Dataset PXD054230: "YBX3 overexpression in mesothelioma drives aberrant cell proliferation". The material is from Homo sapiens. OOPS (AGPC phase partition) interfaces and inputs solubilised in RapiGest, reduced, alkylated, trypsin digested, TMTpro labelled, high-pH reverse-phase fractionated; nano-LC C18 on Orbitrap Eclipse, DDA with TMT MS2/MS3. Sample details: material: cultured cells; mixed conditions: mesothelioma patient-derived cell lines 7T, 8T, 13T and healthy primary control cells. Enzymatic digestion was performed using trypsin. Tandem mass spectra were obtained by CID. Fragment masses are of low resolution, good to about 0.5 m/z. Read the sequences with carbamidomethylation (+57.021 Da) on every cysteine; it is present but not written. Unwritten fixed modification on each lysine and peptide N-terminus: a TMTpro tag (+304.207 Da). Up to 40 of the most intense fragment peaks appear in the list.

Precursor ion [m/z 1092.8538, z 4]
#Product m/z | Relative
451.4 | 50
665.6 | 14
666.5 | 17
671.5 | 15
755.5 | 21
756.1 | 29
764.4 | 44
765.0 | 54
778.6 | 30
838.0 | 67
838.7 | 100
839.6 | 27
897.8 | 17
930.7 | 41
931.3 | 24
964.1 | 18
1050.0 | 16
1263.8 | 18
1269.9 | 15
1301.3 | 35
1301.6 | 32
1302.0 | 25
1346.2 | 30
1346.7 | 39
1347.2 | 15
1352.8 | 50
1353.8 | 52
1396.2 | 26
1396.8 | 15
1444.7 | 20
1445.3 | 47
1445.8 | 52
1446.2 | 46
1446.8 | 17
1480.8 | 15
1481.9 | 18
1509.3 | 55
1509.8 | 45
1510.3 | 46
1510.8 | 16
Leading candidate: KLVQTYSVFPNQDEMSDVVVQPYNSLLTLK (very likely)
Chemical formula: C180[13C]21H322N40[15N]6O58S
Error: -1.1 ppm
Share of listed intensity explained: 34%
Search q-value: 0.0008
Protein's organism: Homo sapiens
Peaks accounted for:
451.4,y1
665.6,y3
671.5,b6++
764.4,b8++
778.6,y4
838.0,b9++
1346.2,b18++
1352.8,y9
1353.8,y9 isotope
1444.7,b20++
1480.8,y10
1509.3,b21++